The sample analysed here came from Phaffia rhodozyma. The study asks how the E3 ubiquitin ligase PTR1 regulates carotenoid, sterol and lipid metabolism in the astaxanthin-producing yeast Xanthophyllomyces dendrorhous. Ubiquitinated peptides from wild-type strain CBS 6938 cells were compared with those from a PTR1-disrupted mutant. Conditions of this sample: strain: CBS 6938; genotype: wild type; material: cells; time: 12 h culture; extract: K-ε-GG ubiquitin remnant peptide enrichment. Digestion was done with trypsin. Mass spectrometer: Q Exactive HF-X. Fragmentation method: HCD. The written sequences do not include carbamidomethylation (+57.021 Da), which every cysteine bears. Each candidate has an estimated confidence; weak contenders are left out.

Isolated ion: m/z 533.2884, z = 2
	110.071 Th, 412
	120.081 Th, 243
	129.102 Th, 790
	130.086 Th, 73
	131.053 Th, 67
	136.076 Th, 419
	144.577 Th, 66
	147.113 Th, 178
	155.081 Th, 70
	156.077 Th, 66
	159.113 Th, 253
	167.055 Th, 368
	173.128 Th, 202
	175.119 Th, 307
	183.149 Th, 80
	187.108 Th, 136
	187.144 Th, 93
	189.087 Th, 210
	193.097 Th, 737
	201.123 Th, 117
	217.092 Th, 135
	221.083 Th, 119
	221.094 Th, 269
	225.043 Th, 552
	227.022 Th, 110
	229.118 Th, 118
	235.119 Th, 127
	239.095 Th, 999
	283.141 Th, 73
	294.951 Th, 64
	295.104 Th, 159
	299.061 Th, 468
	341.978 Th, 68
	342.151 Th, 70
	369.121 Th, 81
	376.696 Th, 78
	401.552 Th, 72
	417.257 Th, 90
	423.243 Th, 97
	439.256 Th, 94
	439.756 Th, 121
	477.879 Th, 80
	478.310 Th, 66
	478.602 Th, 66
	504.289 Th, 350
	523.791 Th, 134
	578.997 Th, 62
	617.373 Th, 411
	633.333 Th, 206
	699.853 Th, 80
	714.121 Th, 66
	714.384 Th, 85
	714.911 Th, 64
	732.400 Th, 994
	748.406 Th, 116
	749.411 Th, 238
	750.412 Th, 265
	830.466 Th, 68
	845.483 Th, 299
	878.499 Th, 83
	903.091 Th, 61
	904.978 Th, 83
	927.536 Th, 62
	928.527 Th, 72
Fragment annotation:
* 175.119 = y1+ +R
* 417.257 = y2+ +K(gg)
* 504.289 = y3+ +S
* 617.373 = y4+ +L
* 732.400 = y5+ +D
* 845.483 = y6+ +I
* 423.243 = y6++
* 221.094 = b2+ +GY
* 714.384 = y5-H2O+
* 193.097 = a2+
* 136.076 = immonium Y
Leading candidate: GYIDLSK(gg)R (near certain, 99%)
Calculated mass: 1064.5615 Da; Error: +0.7 ppm; Backbone bonds with an ion: 6 of 7; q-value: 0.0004; Taxon: Phaffia rhodozyma; Measured neutral mass: 1064.562 Da; Residues the ladder does not order: G1-Y2